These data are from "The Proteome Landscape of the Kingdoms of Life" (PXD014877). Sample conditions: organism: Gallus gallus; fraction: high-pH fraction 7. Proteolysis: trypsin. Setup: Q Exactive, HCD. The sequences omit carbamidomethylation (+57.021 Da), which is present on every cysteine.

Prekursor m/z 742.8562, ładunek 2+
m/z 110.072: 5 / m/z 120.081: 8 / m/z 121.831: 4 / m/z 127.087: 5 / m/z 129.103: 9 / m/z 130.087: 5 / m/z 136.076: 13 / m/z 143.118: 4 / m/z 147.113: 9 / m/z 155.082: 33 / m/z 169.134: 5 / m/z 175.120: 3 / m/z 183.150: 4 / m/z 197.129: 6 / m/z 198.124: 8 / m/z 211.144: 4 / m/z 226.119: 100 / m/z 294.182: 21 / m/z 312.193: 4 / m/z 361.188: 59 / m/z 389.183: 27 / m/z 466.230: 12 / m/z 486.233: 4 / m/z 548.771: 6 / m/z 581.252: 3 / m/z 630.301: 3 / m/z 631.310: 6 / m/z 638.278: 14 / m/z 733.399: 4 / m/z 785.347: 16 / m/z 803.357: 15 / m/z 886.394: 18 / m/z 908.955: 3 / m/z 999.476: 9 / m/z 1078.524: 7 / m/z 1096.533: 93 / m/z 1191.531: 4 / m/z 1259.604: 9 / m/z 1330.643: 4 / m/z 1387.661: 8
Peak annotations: y1+ = 147.113 | y2+ = 294.182 | y4+ = 466.230 | y5+ = 581.252 | y6+ = 638.278 | y7+ = 785.347 | y8+ = 886.394 | y9+ = 999.476 | y10+ = 1096.533 | y10++ = 548.771 | y11+ = 1259.604 | y11++ = 630.301 | y12+ = 1330.643 | y13+ = 1387.661 | b2+ = 155.082 | b3+ = 226.119 | b4+ = 389.183 | b5+ = 486.233 | b12+ = 1191.531 | y1-H2O+ = 129.103 | y1-NH3+ = 130.087 | y10-H2O+ = 1078.524 | a2+ = 127.087 | a3+ = 198.124 | a4+ = 361.188 | internal PL-CO = 183.150 | internal PL = 211.144 | internal PLT = 312.193 | internal PLTFGD = 631.310 | Imm-F = 120.081 | Imm-Y = 136.076
First choice: PGAYPLTFGDGDFK
Est. probability: 0.99
Not ruled out: none found
Calculated mass: 1483.6983 Da
Mass error: -0.3 ppm
Matched intensity: 91%
Cleavages seen: 12 of 13
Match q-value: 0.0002
Protein: E3 ubiquitin-protein ligase UHRF (UHRF2, A0A8V0YPN2)
Protein's organism: Gallus gallus
Precursor neutral mass: 1483.698 Da
Stretches of unproven order: G11-D12